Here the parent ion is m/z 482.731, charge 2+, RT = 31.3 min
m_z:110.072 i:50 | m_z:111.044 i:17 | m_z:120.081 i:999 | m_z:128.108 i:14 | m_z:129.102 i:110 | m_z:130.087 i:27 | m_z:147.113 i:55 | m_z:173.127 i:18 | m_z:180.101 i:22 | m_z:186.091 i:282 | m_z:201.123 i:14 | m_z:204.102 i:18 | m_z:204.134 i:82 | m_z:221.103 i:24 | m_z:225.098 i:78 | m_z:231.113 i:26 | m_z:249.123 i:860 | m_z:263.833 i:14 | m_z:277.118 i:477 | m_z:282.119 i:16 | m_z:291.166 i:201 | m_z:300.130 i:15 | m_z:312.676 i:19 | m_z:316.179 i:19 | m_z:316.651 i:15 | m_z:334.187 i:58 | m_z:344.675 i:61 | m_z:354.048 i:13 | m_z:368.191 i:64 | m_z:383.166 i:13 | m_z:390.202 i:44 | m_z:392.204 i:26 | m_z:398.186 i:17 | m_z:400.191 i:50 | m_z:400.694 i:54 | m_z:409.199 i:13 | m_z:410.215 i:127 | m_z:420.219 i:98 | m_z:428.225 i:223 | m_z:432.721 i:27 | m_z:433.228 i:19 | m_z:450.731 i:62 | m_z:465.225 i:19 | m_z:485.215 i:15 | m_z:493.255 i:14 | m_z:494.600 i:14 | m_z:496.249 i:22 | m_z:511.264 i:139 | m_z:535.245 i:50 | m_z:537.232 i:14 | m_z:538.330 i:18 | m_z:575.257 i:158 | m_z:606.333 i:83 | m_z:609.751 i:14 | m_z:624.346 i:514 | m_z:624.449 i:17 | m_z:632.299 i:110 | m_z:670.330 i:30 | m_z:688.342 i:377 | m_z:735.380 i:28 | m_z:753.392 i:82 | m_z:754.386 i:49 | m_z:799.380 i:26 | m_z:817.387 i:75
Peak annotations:
immonium H: 110.072
immonium F: 120.081
y(1)-18: 129.102
y(1)-17: 130.087
y(1): 147.113
y(2): 204.134
internal HS: 225.098
a(2): 249.123
b(2): 277.118
internal HSG: 282.119
y(3): 291.166
y(6)-64^2: 312.676
y(6)^2: 344.675
b(3): 390.202
internal LM(ox)H: 398.186
y(7)-18^2: 400.191
y(7)^2: 409.199
y(4)-18: 410.215
y(4): 428.225
precursor-64^2: 450.731
internal LM(ox)HS: 485.215
y(5)-64: 511.264
b(4): 537.232
y(5): 575.257
y(6)-64: 624.346
y(6)-18: 670.330
y(6): 688.342
y(7)-64: 753.392
y(7)-18: 799.380
y(7): 817.387
Peptide: FELM(ox)HSGK
How sure: near certain, 99%
Runners-up: none close
PTMs: oxidation on M4
Elemental formula: C42H65N11O13S
Share of listed intensity explained: 79%
Backbone bonds with an ion: 7 of 7
From protein: Alcohol dehydrogenase class-3 (ADH5, P11766)
Taxon: Homo sapiens
Measured neutral mass: 963.447 Da

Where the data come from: Taxon: Homo sapiens. The experiment used HCD for fragmentation.